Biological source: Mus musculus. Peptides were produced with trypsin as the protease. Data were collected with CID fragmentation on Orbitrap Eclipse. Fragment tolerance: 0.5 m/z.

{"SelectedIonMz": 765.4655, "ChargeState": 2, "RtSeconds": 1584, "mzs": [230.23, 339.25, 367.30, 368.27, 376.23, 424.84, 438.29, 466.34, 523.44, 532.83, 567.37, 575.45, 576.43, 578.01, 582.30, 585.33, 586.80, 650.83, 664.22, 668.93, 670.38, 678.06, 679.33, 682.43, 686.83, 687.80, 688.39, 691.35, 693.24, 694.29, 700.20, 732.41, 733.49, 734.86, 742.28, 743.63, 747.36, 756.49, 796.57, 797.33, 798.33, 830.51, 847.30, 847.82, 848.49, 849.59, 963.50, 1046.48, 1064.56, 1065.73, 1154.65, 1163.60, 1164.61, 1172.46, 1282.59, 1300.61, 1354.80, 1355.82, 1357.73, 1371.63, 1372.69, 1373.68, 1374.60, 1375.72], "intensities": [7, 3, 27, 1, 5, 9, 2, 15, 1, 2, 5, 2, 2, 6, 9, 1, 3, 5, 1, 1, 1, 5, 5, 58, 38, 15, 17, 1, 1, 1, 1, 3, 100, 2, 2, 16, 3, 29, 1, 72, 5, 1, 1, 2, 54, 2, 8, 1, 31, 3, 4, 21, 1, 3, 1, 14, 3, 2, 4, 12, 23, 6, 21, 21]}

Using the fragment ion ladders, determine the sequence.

The neutral mass of the precursor (m/z 765.4655, 2+) is 1528.916 Da.

The y series is read from the C-terminus and starts from water plus a proton (19.018):
y1 376.23: +357.21 = K(+229.16)
y2 733.49: +357.26 = K(+229.16)
y3 848.49: +115.00 = D
y4 963.50: +115.01 = D
y5 1064.56: +101.06 = T
y6 1163.60: +99.04 = V
Intact peptide (MH+) less the final y ion: 366.32 = H with the terminal +229.16

Reading from the N-terminal end, the b series starts at a proton (1.007):
b1 367.30: +366.29 = H with the terminal +229.16
b2 466.34: +99.04 = V
b3 567.37: +101.03 = T
b4 682.43: +115.06 = D
b5 797.33: +114.90 = D
b6 1154.65: +357.32 = K(+229.16)
Difference between MH+ less water and the last b ion: 357.26 = K(+229.16)

The peptide in the match is [TMT6plex]-HVTDDK[TMT6plex]K[TMT6plex], at 1528.918 Da by calculation.

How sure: 99%
Identified fragments:
339.25  a1
367.30  b1
368.27  b1 M+1
376.23  y1
438.29  a2
466.34  b2
567.37  b3
582.30  y6++
682.43  b4
733.49  y2
756.49  precursor-H2O++
797.33  b5
798.33  b5 M+1
848.49  y3
849.59  y3 M+1
963.50  y4
1064.56  y5
1065.73  y5 M+1
1154.65  b6
1163.60  y6
1164.61  y6 M+1